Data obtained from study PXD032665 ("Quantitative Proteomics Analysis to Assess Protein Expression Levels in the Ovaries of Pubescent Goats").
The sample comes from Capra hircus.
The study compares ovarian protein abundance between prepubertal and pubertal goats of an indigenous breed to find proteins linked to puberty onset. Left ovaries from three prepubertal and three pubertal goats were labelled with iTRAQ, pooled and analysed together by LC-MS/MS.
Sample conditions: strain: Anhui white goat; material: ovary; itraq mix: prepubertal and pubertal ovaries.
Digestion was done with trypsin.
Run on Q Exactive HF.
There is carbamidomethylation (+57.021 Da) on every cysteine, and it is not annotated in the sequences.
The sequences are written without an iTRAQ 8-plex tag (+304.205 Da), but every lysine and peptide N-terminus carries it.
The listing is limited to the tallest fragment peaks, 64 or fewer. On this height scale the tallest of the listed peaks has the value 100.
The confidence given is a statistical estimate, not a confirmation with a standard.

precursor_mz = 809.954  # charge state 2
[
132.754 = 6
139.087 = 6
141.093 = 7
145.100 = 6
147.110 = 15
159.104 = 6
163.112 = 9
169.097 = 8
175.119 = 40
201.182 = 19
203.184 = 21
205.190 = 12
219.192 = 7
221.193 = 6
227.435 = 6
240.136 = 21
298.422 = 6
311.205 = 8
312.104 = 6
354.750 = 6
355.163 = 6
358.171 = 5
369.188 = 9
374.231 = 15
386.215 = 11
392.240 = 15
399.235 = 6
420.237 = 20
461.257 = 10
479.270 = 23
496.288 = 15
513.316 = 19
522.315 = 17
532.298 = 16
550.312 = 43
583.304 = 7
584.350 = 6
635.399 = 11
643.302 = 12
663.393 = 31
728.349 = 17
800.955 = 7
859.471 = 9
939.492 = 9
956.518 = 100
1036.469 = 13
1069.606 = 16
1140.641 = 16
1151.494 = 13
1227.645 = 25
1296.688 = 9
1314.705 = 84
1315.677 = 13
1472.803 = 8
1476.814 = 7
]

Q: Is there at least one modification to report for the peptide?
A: Nope.

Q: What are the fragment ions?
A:
- 956.52: y10+
- 550.31: b3+
- 175.12: y1+
- 663.39: b4+
- 1227.65: y13+
- 479.27: b2+
- 240.14: APA internal
- 513.32: y5+
- 522.32: a3+
- 1140.64: y12+
- 532.30: b3-H2O+
- 1069.61: y11+
- 496.29: y5-NH3+
- 392.24: b1+
- 635.40: a4+
- 461.26: b2-H2O+
- 859.47: y9+
- 939.49: y10-NH3+
- 169.10: AP internal
- 800.96: precursor-H2O++
- 584.35: y6+
- 399.24: y4-NH3+

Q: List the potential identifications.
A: SSALPSTSAPAAVR, secure, 99%

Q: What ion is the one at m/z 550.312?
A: The peak at m/z 550.312 is b3+: the first 3 residues (SSA), charge 1+.

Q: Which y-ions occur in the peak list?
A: y1, y5, y6, y9, y10, y11, y12 and y13.

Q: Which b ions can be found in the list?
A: b1, b2, b3 and b4.

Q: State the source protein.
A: Homeobox protein cut-like (CUX1, A0A452DZ00), residues 1385 to 1398.